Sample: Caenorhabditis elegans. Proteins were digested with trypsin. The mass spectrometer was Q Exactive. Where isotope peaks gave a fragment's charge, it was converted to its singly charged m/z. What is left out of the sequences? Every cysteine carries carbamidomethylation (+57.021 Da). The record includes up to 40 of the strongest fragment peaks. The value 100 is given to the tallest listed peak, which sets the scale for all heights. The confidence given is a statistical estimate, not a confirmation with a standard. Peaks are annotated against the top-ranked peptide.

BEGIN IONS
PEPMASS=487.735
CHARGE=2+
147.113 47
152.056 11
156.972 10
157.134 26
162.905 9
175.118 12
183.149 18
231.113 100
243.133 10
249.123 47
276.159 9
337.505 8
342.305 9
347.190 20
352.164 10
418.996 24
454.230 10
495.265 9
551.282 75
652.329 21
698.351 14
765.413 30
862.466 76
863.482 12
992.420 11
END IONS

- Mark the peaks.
  147.11 -> y1, 276.16 -> y2, 347.19 -> y3, 551.28 -> y5, 698.35 -> y6, 249.12 -> a2, 352.16 -> internal-FFG

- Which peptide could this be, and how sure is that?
  1. EFFGFAEK, 0.99